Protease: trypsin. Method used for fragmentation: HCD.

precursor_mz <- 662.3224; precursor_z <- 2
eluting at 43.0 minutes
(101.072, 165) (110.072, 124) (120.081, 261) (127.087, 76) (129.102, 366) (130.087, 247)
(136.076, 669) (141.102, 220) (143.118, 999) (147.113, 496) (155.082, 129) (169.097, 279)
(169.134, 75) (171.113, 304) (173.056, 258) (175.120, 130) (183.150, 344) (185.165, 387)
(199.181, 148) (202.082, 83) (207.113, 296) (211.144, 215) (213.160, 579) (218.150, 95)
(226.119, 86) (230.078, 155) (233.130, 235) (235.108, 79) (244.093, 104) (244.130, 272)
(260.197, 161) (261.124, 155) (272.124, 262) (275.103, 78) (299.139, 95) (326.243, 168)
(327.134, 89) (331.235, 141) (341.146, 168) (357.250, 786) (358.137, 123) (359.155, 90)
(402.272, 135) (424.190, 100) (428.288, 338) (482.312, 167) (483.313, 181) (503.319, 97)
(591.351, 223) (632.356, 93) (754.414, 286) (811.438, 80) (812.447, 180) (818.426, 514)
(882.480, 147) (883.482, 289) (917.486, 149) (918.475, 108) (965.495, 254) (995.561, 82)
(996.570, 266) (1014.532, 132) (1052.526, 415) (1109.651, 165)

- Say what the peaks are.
  - 147.113: y_1 +K
- 260.197: y_2 +L
- 331.235: y_3 +A
- 402.272: y_4 +A
- 503.319: y_5 +T
- 632.356: y_6 +E
- 818.426: y_8 +GE
- 965.495: y_9 +F
- 1052.526: y_10 +S
- 173.056: b_2 +DG
- 272.124: b_3 +V
- 359.155: b_4 +S
- 129.102: y_1-H2O
- 130.087: y_1-NH3
- 341.146: b_4-H2O
- 244.130: a_3
- 120.081: imm(F)

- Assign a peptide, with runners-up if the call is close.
  DGVSFGEETAALK
Chance of being right: 90%
Probable second peptide in the scan: LVIIANNTPPLR (2+, m/z 660.90): y_1 175.120, b_2 213.160, b_3 326.243, y_4 482.312, y_7 811.438, y_8 882.480, y_9 995.561